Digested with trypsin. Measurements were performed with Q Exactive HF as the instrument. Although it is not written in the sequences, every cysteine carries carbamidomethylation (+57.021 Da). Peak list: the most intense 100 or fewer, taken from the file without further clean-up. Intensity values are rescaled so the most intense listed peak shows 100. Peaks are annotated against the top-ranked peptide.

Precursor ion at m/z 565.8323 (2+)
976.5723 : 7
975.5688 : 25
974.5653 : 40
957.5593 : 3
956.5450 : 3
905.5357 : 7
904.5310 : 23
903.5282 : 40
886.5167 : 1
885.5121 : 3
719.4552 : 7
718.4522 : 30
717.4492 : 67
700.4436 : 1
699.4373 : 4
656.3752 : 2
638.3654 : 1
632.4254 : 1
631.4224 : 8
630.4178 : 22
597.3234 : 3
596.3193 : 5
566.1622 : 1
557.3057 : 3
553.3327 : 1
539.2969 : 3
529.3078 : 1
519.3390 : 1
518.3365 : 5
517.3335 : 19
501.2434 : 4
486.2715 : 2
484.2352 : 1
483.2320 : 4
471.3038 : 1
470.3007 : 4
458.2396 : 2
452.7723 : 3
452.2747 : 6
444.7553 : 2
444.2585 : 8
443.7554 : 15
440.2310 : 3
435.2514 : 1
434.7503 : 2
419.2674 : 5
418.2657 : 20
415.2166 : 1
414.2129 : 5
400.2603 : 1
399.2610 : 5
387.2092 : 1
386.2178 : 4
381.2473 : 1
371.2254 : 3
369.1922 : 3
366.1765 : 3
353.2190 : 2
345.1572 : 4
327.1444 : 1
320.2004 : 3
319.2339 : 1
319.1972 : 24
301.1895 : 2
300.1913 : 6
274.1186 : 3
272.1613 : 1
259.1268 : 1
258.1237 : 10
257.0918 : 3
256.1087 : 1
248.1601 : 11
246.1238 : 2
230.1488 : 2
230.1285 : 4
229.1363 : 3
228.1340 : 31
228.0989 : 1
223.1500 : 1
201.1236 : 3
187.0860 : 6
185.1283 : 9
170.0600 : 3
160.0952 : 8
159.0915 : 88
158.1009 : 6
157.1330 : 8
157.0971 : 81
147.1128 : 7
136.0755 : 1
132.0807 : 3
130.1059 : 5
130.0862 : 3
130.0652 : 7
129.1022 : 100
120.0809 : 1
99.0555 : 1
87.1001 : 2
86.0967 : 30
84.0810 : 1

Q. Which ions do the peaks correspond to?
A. 147.1128 y1 +K; 248.1601 y2 +T; 319.1972 y3 +A; 418.2657 y4 +V; 517.3335 y5 +V; 630.4178 y6 +I; 717.4492 y7 +S; 903.5282 y8 +W; 974.5653 y9 +A; 157.0971 b1 +[Carbamyl]-I; 228.1340 b2 +A; 414.2129 b3 +W; 501.2434 b4 +S; 130.0862 y1-NH3; 230.1488 y2-H2O; 301.1895 y3-H2O; 699.4373 y7-H2O; 885.5121 y8-H2O; 443.7554 y8-NH3 2+; 483.2320 b4-H2O; 596.3193 b5-H2O; 129.1022 a1; 386.2178 a3; 201.1236 internal-SI; 230.1285 internal-AW-CO; 246.1238 internal-WS-CO; 256.1087 internal-WS-H2O; 258.1237 internal-AW; 272.1613 internal-VAT; 274.1186 internal-WS; 300.1913 internal-SIV; 327.1444 internal-AWS-H2O; 345.1572 internal-AWS; 371.2254 internal-VVAT; 399.2610 internal-SIVV; 458.2396 internal-AWSI; 486.2715 internal-WSIV; 84.0810 imm K-NH3; 86.0967 imm L/I; 159.0915 imm W; 87.1001 imm L/I isotope; 130.1059 a1 isotope; 158.1009 b1 isotope; 160.0952 imm W isotope; 229.1363 b2 isotope; 259.1268 internal-AW isotope; 320.2004 y3 isotope; 400.2603 internal-SIVV isotope; 415.2166 b3 isotope; 419.2674 y4 isotope; 444.2585 y8-NH3 2+ isotope; 484.2352 b4-H2O isotope; 518.3365 y5 isotope; 519.3390 y5 2nd isotope; 597.3234 b5-H2O isotope; 631.4224 y6 isotope; 632.4254 y6 2nd isotope; 700.4436 y7-H2O isotope; 718.4522 y7 isotope; 719.4552 y7 2nd isotope; 886.5167 y8-H2O isotope; 904.5310 y8 isotope; 905.5357 y8 2nd isotope; 975.5688 y9 isotope; 976.5723 y9 2nd isotope

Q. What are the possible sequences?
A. [Carbamyl]-IAWSIVVATK (85%); or something unlisted (15%)

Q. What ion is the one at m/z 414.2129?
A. The peak at m/z 414.2129 is b3: the first 3 residues (IAW), charge 1+.